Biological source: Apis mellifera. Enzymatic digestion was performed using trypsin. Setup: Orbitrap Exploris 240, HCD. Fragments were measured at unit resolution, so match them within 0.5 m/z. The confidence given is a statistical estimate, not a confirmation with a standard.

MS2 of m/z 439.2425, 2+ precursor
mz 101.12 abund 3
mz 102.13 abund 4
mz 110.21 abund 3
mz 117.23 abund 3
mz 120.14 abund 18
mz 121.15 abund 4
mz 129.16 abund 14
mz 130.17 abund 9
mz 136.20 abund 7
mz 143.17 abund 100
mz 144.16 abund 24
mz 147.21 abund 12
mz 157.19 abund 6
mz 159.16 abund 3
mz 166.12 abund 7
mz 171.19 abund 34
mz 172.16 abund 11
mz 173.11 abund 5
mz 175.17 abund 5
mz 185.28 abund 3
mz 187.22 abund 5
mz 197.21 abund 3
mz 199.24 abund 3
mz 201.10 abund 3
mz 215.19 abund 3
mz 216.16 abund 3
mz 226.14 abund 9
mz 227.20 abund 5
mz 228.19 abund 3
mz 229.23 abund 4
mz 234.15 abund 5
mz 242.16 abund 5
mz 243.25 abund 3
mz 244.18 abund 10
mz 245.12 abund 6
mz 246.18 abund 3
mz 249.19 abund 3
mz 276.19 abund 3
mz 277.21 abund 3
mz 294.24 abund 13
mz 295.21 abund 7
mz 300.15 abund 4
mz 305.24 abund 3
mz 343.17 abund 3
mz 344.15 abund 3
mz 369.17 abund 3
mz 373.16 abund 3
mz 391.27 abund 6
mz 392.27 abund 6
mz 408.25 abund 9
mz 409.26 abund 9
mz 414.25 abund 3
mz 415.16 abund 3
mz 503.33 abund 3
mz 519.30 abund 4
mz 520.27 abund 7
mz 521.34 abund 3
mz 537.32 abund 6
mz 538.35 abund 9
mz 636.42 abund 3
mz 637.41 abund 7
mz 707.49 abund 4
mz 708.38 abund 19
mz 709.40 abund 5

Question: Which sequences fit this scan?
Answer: AVAVENFK
Certainty: 99%

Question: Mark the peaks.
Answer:
ion	m/z
y(1)	147.21
y(2)	294.24
y(3)	408.25
y(4)	537.32
y(5)	636.42
y(6)	707.49
b(2)	171.19
b(3)	242.16
y(1)-H2O	129.16
y(2)-H2O	276.19
y(2)-NH3	277.21
y(3)-NH3	391.27
y(4)-H2O	519.30
y(4)-NH3	520.27
a(2)	143.17
F immonium	120.14
y(4)-NH3 M+1	521.34

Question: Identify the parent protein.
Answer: Hexamerin 70c (Hex70c, A0A8U1C2Y4), residues 475 to 482.

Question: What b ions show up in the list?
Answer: b2 and b3.